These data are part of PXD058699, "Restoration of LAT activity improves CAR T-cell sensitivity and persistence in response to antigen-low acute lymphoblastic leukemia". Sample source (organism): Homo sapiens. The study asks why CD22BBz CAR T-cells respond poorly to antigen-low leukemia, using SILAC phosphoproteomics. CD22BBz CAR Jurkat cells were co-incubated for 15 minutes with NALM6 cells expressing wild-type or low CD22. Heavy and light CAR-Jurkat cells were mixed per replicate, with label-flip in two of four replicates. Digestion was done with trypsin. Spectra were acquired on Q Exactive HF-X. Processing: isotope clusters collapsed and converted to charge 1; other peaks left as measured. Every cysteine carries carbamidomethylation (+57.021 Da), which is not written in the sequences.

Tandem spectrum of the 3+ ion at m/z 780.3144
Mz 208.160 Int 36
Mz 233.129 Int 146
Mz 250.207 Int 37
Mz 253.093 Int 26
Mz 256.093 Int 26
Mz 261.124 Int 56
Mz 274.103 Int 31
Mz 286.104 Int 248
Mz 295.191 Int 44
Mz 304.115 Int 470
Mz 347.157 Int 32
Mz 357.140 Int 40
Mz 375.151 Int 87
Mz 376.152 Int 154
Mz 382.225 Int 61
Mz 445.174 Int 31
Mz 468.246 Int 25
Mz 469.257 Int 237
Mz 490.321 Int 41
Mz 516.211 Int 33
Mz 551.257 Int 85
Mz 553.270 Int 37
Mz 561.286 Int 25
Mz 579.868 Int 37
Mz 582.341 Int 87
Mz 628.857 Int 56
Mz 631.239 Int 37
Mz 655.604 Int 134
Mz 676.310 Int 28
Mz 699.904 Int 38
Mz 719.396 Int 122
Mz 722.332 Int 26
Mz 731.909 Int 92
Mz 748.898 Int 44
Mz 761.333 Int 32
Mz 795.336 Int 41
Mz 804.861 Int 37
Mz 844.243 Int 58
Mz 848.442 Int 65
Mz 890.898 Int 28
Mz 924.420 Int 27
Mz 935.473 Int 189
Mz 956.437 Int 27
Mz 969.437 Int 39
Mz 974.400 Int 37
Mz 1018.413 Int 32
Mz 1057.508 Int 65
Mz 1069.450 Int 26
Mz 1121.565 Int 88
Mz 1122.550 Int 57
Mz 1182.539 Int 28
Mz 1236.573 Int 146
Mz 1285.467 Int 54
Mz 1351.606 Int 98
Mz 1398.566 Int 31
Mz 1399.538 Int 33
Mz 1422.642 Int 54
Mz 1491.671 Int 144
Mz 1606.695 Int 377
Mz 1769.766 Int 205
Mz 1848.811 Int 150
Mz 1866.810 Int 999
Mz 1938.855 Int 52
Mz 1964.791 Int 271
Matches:
1. TSDAPYDS(ph)ADDWSEHISSSGK(+4) [98%]
Chemical formula: C94H132[2H]4N25O43P; Monoisotopic mass: 2337.9213 Da; Mass error: +0.1 ppm; Cleavages seen: 15 of 20; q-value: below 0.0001; Observed mass: 2337.921 Da; Order taken from the database: T1-D3, P5-D7, G20-K21
Fragment ions: y2+ at 208.160, internal-PY-CO at 233.129, internal-SDA-H2O at 256.093, internal-PY at 261.124, internal-SDA at 274.103, b3-H2O+ at 286.104, y3+ at 295.191, b3+ at 304.115, a4+ at 347.157, b4-H2O+ at 357.140, b4+ at 375.151, internal-PYD at 376.152, y4+ at 382.225, y9++ at 468.246, y5+ at 469.257, y10++ at 561.286, y6+ at 582.341, y12++ at 676.310, y7+ at 719.396, y14++ at 795.336, y8+ at 848.442, y9+ at 935.473, y18-H3PO4++ at 969.437, y17-NH3++ at 974.400, y18++ at 1018.413, y10+ at 1121.565, y11+ at 1236.573, y12+ at 1351.606, y13+ at 1422.642, y14-H3PO4+ at 1491.671, y15-H3PO4+ at 1606.695, y16-H3PO4+ at 1769.766, y17-H3PO4+ at 1866.810, y17+ at 1964.791